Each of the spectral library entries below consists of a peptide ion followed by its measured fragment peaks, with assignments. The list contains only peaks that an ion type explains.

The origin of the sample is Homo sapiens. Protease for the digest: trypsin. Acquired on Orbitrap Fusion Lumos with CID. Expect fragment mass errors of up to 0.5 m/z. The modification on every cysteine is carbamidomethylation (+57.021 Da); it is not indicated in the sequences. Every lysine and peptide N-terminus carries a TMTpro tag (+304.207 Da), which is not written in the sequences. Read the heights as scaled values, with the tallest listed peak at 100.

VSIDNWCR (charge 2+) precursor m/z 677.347
'404.36','21' <b(1)>
'491.38','5' <b(2)>
'521.27','2' <y(3)>
'604.46','5' <b(3)>
'618.36','4' <y(4)-NH3>
'635.38','100' <y(4)>
'668.43','11' <p-H2O(2+)>
'719.52','86' <b(4)>
'720.50','15' <b(4) 13C>
'733.42','3' <y(5)-NH3>
'750.33','4' <y(5)>
'833.53','10' <b(5)>
'834.52','2' <b(5) 13C>
'863.44','3' <y(6)>
'950.53','34' <y(7)>
'951.55','9' <y(7) 13C>
'1019.59','9' <b(6)>
'1179.69','7' <b(7)>
Match probability: 99%

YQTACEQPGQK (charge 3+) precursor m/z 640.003
'367.38','100' <y(4)(2+)>
'431.31','7' <y(5)(2+)>
'451.38','66' <y(1)>
'452.40','10' <y(1) 13C>
'529.34','14' <b(6)(2+)>
'593.35','12' <b(7)(2+)>
'697.58','6' <b(3)>
'733.50','47' <y(4)>
'768.48','17' <b(4)>
'769.40','4' <b(4) 13C>
'928.49','10' <b(5)>
'1057.53','8' <b(6)>
'1185.61','52' <b(7)>
'1186.63','18' <b(7) 13C>
Match probability: 99%